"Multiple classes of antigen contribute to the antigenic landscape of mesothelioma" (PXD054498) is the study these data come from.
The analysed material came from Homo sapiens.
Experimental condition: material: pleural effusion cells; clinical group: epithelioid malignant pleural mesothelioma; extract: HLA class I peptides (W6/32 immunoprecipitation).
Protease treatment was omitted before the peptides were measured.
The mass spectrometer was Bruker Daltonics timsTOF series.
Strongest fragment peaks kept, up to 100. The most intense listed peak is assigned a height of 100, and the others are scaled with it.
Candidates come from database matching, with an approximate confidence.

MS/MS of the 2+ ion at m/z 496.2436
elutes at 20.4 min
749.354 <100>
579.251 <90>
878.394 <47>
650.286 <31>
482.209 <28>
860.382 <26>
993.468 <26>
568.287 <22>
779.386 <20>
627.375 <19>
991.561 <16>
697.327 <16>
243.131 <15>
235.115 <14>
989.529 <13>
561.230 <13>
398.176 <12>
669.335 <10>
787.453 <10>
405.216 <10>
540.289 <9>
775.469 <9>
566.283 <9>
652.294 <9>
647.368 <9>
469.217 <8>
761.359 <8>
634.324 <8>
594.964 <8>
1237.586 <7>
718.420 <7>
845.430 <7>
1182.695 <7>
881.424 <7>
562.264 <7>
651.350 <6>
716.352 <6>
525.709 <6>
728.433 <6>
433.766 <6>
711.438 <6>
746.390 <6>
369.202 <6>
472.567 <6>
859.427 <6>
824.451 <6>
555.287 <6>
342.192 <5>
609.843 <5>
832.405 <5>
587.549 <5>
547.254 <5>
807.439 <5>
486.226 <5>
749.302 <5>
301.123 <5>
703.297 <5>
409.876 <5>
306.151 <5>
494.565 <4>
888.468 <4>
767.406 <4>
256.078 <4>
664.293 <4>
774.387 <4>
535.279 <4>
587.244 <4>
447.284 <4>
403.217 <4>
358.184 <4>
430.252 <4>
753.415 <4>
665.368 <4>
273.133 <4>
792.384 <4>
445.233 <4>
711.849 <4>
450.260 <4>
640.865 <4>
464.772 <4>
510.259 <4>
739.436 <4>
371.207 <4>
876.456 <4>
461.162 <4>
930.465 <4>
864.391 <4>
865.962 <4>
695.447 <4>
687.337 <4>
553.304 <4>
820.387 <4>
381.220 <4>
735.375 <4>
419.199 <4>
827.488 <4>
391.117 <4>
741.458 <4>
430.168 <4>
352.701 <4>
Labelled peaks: {"579.251": "y4", "650.286": "y5", "749.354": "y6", "878.394": "y7", "243.131": "b2", "860.382": "y7-H2O", "306.151": "internal-APH", "398.176": "internal-PHY", "405.216": "internal-VAPH", "469.217": "internal-APHY"}
Best candidate: LEVAPHYY
Estimated probability: 0.99
Formula: C48H66N10O13 | Monoisotopic mass: 990.4811 Da | Share of listed intensity explained: 36% | Backbone bonds with an ion: 4 of 7 | Protein's organism: Homo sapiens | Neutral mass: 990.473 Da